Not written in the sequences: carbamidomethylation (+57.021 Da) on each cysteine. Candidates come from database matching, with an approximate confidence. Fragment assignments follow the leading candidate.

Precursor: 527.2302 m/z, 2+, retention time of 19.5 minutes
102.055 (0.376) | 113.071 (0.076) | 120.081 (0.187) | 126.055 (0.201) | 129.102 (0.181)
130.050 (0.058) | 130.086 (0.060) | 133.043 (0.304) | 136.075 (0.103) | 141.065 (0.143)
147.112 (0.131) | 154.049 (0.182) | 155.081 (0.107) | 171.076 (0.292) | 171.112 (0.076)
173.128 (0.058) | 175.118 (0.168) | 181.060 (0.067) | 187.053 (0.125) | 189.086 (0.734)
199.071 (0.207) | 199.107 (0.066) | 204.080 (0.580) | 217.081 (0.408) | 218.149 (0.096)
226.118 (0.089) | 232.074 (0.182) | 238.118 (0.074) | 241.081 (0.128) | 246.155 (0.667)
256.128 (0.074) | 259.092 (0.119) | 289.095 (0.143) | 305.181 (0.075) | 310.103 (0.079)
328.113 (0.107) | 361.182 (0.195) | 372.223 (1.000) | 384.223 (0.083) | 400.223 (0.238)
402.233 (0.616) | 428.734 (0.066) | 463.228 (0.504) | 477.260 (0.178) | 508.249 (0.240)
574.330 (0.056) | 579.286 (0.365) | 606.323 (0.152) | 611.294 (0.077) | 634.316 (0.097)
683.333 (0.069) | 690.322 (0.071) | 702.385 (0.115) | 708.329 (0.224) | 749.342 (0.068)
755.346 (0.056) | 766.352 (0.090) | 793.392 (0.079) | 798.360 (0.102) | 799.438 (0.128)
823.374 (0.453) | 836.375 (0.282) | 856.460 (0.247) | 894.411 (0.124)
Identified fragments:
175.12 → y1 +R
246.16 → y2 +A
361.18 → y3 +D
508.25 → y4 +F
579.29 → y5 +A
708.33 → y6 +E
217.08 → b2 +ES
690.32 → y6-H2O
199.07 → b2-H2O
328.11 → b3-H2O
102.06 → a1
189.09 → a2
120.08 → F immonium
Best hit: ESEEAFDAR
Posterior probability: 99%
Other contenders: none
Calculated mass: 1052.4411 Da
Intensity explained: 31%
Cleavages seen: 7 of 8
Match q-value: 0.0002
Source protein: Cytochrome c oxidase subunit 5A, mitochondrial (LOC116286447, A0A6P8GZ86)

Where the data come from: The sample under study is from Actinia fragacea. Sample conditions: material: nematocysts; extract: SDT buffer protein extract, trypsin digest. Proteins were cut into peptides with trypsin. The spectra were recorded on Q Exactive HF.